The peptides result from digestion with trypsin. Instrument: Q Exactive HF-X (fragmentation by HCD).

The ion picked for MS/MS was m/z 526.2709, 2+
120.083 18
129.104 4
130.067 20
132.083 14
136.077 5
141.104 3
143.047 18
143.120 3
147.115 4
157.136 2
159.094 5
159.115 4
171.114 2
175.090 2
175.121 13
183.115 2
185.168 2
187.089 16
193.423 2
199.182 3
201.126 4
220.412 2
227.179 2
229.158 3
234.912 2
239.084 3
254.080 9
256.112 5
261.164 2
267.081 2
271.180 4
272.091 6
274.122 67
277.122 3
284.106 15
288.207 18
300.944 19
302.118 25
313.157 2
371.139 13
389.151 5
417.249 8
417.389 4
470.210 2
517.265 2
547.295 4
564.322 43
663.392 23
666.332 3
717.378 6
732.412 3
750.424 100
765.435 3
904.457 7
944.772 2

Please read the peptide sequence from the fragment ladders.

The precursor at m/z 526.2709 with charge 2+ has a neutral mass of 1050.527 Da.

Here is the y series, read from the C-terminus and starting from water plus a proton (19.018):
y1 175.121: +156.103 = R
y2 288.207: +113.086 = L/I
y3 417.249: +129.042 = E
y4 564.322: +147.073 = F
y5 663.392: +99.070 = V
y6 750.424: +87.032 = S
MH+ minus the last y ion: 301.11 = tentatively D + W, order unknown

b series, N-terminal end first, starting from the mass of a proton (1.007):
b2 302.118: +301.111 = tentatively D + W, order unknown
b3 389.151: +87.033 = S

Partial sequence: {301.111}SVFELR. L is written for L/I.

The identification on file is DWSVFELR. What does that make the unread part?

DW weighs 301.106, for the gap of 301.111.
Total: 1050.513 Da calculated, 1050.527 Da from the precursor.

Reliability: almost certain, 99%
Annotated peaks:
  120.083 imm. F
  159.094 imm. W
  175.121 y1
  271.180 y2-NH3
  274.122 a2
  277.122 internal FE
  284.106 b2-H2O
  288.207 y2
  302.118 b2
  371.139 b3-H2O
  389.151 b3
  417.249 y3
  470.210 b4-H2O
  517.265 p-H2O++
  547.295 y4-NH3
  564.322 y4
  663.392 y5
  732.412 y6-H2O
  750.424 y6